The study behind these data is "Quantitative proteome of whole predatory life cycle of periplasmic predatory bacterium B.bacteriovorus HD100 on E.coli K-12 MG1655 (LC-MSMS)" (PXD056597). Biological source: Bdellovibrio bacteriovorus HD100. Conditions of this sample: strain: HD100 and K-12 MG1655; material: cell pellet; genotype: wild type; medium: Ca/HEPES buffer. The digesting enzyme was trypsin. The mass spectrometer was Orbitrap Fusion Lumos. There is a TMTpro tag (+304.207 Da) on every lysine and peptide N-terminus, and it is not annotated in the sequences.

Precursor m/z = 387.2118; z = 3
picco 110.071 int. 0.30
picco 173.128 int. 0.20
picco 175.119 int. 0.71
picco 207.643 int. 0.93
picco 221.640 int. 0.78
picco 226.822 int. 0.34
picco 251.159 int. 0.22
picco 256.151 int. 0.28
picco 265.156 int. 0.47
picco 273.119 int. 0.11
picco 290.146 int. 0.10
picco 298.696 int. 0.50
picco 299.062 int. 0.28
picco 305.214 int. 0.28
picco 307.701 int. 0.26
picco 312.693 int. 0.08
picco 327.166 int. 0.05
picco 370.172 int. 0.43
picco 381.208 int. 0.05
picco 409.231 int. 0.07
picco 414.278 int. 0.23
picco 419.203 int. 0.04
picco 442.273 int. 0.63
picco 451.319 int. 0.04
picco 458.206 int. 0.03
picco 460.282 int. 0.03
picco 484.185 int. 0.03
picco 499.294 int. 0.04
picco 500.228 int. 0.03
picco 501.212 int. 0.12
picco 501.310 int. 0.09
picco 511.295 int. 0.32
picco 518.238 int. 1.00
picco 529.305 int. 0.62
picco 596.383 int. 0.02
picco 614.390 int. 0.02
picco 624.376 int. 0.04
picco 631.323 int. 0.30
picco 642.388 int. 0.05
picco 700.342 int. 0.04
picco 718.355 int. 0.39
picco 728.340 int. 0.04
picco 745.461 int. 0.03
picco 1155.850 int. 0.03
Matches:
#1 HSIMPDR (98%)
Modifications: only the fixed ones
Calculated monoisotopic mass: 1158.6140 Da
Mass error: -0.4 ppm
Matched intensity: 70%
Cleavages seen: 5 of 6
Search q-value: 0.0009
Taxon: Bdellovibrio bacteriovorus
Observed mass: 1158.614 Da
Order not fixed by the main ion series: M4-P5
Ions assigned: 518.24: y4; 221.64: b1 2+; 175.12: y1; 442.27: b1; 529.31: b2; 265.16: b2 2+; 370.17: y3-NH3; 718.36: y6; 511.30: b2-H2O; 110.07: H immonium; 631.32: y5; 256.15: b2-H2O 2+; 305.21: intact tag; 414.28: a1; 501.21: y4-NH3; 273.12: y2-NH3; 290.15: y2; 501.31: a2; 312.69: b3-H2O 2+; 642.39: b3; 381.21: precursor-H2O 3+; 700.34: y6-H2O; 624.38: b3-H2O; 500.23: y4-H2O; 614.39: a3